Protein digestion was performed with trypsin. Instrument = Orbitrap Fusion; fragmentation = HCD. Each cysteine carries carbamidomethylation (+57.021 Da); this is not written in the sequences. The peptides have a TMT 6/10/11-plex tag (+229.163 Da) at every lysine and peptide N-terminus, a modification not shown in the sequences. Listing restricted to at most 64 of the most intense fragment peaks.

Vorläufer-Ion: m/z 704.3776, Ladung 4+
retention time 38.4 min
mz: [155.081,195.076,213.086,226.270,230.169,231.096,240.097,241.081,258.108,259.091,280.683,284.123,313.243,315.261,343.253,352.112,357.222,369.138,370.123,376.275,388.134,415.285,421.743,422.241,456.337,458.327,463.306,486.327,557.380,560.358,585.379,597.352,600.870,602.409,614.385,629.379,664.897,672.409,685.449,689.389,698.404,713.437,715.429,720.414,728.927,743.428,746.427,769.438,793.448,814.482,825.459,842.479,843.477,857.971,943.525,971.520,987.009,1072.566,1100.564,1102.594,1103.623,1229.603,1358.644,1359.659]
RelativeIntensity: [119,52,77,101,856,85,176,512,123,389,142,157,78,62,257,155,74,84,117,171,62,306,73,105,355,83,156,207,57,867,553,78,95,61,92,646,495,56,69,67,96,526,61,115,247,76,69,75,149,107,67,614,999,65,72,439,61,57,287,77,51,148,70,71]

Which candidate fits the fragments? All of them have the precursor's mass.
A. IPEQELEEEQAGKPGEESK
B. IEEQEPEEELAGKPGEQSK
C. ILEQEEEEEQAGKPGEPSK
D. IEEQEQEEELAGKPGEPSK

C, which is ILEQEEEEEQAGKPGEPSK. Matched b and y ions stand at 3 for A, 4 for B, 23 for C and 11 for D.

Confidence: firm, 99%
Interpreted peaks: {"155.081": "int PG", "230.169": "intact tag", "231.096": "int EE-CO", "240.097": "int EQ-H2O", "241.081": "int EE-H2O", "258.108": "int EQ", "259.091": "int EE", "280.683": "y3++", "284.123": "int PGE", "315.261": "a1", "343.253": "b1", "370.123": "int EEE-H2O", "376.275": "y1", "388.134": "int EEE", "415.285": "int GK", "422.241": "y6++", "456.337": "b2", "463.306": "y2", "557.380": "a3", "560.358": "y3", "585.379": "b3", "600.870": "y7++", "614.385": "int QAGK", "629.379": "y8++", "664.897": "y9++", "713.437": "b4", "720.414": "y10-NH3++", "728.927": "y10++", "746.427": "y5", "793.448": "y11++", "814.482": "a5", "825.459": "b5-NH3", "842.479": "b5", "843.477": "y6", "857.971": "y12++", "943.525": "a6", "971.520": "b6", "987.009": "y14++", "1072.566": "a7", "1100.564": "b7", "1229.603": "b8", "1358.644": "b9", "1359.659": "b9 isotope"}